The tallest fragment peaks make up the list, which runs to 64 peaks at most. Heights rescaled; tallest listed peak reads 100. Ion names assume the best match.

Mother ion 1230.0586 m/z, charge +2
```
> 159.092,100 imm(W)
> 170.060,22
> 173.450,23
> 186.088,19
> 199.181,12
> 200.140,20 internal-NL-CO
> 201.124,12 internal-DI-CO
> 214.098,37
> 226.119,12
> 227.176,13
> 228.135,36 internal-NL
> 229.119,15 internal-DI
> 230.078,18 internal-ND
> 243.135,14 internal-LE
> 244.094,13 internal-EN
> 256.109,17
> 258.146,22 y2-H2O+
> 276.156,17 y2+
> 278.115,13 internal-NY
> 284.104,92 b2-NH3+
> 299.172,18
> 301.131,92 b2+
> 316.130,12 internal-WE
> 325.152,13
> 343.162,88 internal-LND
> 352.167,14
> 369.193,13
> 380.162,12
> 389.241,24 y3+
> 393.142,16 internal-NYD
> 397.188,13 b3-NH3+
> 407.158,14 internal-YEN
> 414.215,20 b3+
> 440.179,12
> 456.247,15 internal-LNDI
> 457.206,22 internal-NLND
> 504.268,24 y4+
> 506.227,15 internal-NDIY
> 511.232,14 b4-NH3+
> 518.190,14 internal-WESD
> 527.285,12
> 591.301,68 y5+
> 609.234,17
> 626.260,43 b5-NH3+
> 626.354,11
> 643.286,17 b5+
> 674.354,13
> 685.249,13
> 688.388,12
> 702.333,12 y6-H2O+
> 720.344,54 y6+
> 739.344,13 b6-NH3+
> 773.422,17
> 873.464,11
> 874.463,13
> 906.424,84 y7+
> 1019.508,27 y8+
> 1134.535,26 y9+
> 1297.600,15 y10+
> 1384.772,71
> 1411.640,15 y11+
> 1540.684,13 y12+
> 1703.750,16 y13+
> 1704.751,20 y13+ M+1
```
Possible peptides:
- WNLNDIYENYDIWESDLEK, 0.99
PTMs: none
Mass error: +2.5 ppm
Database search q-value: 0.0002
Taxon: Fusobacterium nucleatum
Measured neutral mass: 2458.103 Da
Order not fixed by the main ion series: W1-N2, N4-D5, E18-K19

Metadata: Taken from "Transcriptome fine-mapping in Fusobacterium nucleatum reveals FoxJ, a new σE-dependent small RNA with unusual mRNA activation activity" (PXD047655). The sample analysed here came from Fusobacterium nucleatum subsp. nucleatum ATCC 23726. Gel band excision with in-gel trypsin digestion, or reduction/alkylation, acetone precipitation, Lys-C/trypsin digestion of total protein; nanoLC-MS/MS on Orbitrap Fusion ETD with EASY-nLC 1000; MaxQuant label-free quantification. Conditions of this sample: strain: ATCC 23726; material: cells; genome: NZ_CP028109.1. The peptides result from digestion with trypsin. MS2 spectra: HCD, acquired on Orbitrap Fusion.